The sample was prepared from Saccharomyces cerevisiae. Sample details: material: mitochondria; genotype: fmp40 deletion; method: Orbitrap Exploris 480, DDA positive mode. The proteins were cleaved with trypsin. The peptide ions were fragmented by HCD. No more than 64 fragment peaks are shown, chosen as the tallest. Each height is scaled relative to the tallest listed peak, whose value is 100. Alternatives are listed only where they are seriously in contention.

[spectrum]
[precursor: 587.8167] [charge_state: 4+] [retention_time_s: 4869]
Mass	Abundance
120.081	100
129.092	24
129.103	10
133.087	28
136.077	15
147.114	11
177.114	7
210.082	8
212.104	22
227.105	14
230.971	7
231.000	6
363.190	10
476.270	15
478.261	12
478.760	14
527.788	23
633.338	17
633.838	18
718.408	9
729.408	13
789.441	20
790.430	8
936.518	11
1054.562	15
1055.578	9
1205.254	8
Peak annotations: 147.114 y1 +K, 363.190 y3 +TD, 476.270 y4 +L, 718.408 y6 +EI, 789.441 y7 +A, 936.518 y8 +F, 177.114 b4^3+, 729.408 b6 +EA, 478.261 b8^2+ +PE, 1054.562 b9 +V, 527.788 b9^2+, 633.338 b11^2+ +PN, 129.103 y1-H2O, 212.104 internal PN, 227.105 internal PE, 120.081 Imm-F, 478.760 b8^2+ M+1, 633.838 b11^2+ M+1
Leading candidate: RKFPEAPEVPNFFAEILTDK
Confidence: 99%
Close rivals: nothing close
Theoretical neutral mass: 2347.2212 Da | Intensity explained: 75% | Backbone bonds with an ion: 11 of 19 | Protein: Mitochondrial import receptor subunit TOM70 (TOM70, P07213) | Species: Saccharomyces cerevisiae | Precursor neutral mass: 2347.238 Da | Order not fixed by the main ion series: R1-P4, E5-A6, P7-E8, P10-N11, E15-I16, T18-D19